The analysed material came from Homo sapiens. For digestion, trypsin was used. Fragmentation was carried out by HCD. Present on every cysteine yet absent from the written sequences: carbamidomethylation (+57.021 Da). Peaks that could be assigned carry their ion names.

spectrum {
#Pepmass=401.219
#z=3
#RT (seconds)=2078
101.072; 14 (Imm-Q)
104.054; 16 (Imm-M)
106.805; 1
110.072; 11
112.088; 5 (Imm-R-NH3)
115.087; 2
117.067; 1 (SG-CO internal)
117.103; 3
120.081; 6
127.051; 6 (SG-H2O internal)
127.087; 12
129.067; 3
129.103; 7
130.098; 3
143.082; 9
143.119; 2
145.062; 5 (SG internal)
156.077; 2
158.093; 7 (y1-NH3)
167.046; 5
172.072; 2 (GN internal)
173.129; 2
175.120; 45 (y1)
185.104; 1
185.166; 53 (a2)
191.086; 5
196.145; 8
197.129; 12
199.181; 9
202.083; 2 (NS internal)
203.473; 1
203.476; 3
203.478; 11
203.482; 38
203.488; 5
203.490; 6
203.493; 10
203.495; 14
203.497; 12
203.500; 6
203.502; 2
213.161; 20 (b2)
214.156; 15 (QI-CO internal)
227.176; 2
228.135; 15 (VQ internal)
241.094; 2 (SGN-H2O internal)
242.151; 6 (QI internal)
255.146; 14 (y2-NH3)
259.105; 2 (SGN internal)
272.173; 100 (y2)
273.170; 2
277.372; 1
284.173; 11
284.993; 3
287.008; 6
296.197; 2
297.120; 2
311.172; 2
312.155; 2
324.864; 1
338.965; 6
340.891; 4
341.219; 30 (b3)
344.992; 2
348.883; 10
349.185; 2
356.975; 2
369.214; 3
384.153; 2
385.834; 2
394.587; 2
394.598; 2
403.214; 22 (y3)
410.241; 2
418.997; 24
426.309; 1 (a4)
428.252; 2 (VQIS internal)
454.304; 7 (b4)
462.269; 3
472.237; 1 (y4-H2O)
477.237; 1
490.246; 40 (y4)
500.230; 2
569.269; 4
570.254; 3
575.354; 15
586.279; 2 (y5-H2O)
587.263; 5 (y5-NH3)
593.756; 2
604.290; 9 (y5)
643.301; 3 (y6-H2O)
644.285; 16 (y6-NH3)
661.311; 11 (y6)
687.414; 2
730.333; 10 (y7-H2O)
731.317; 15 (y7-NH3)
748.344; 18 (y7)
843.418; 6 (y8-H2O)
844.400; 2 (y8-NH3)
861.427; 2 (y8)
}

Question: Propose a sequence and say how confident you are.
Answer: IVQISGNSMPR
Confidence: very high
Other candidates: n/a